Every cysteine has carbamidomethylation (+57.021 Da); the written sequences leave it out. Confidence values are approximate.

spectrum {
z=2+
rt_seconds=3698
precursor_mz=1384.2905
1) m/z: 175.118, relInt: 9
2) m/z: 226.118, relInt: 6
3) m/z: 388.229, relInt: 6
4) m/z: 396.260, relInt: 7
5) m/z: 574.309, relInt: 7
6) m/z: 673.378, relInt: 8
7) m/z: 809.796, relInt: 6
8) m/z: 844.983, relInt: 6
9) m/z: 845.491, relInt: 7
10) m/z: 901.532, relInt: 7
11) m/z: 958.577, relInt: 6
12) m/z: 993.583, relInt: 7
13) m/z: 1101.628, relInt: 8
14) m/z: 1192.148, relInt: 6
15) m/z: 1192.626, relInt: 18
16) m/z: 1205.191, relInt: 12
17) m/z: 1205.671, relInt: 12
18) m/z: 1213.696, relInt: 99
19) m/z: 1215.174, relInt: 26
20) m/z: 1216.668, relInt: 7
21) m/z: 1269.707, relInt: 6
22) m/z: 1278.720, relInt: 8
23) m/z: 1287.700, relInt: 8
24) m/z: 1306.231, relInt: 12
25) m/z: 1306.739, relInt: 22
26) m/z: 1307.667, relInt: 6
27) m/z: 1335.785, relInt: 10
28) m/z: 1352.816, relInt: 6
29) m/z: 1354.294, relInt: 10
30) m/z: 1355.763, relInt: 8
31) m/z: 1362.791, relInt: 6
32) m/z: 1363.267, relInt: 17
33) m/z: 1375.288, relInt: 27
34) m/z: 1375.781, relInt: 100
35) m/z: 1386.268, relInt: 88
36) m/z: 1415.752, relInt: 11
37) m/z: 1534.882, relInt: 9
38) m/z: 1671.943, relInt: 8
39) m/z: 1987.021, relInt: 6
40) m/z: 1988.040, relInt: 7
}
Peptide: LVEPQSQALLHAQPIISIRVWGVGR
P(correct): 0.90
Next best: none found
Formula: C126H207N37O33; Calculated monoisotopic mass: 2766.5657 Da; Backbone bonds with an ion: 11 of 24; Source protein: Amyloid beta precursor protein binding family B member 1 (APBB1, O00213); Protein's organism: Homo sapiens; Precursor neutral mass: 2766.566 Da; Stretches of unproven order: L1-E3, P4-Q7, A8-L9, P14-R19, G22-G24
Peak identities: {"y_1": 175.118, "y_4": 388.229, "y_5": 574.309, "y_6": 673.378, "y_12": 1352.816, "y_15(2+)": 844.983, "y_16(2+)": 901.532, "y_18(2+)": 993.583, "y_22(2+)": 1213.696, "b_11": 1216.668, "b_12": 1287.700, "b_13": 1415.752, "y_12-17": 1335.785, "y_14-17": 1534.882, "y_15-17": 1671.943, "y_22-17(2+)": 1205.191, "b_12-18": 1269.707, "p-18(2+)": 1375.288, "p-17(2+)": 1375.781, "int. PQ": 226.118, "y_15(2+) isotope": 845.491}

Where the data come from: The sample is from Homo sapiens. Enzyme used for proteolysis: trypsin. The fragmentation method was HCD.